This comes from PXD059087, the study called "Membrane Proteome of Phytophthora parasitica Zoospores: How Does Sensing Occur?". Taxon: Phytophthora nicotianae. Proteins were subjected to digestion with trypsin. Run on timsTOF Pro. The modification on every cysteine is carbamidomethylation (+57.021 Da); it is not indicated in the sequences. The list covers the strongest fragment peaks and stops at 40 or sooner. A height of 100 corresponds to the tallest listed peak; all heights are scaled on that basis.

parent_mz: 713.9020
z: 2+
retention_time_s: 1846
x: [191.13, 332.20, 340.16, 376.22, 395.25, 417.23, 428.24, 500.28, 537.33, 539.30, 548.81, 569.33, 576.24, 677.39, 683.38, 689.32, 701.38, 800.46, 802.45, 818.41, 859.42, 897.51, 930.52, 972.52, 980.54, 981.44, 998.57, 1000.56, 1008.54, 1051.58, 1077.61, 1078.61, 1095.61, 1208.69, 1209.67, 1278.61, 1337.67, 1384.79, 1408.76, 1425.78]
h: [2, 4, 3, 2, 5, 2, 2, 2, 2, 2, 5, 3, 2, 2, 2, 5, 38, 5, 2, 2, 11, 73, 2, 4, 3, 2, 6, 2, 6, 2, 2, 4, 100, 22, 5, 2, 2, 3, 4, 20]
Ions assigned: 332.20 (b3), 539.30 (y10-H2O²⁺), 683.38 (y6-H2O), 701.38 (y6), 800.46 (y7), 897.51 (y8), 980.54 (y9-H2O), 998.57 (y9), 1077.61 (y10-H2O), 1095.61 (y10), 1208.69 (y11)
First choice: AFLPTPVPNETLK, confident, 99%
Mods: none | Elemental formula: C67H107N15O19 | Theoretical neutral mass: 1425.7868 Da | Precursor mass error: +1.9 ppm | Intensity explained: 71% | Cleavages seen: 6 of 12
Likely co-fragmented peptide: AIAAEIGLLNDDGR (2+), giving 569.33 (b6), 576.24 (y5), 689.32 (y6), 972.52 (y9)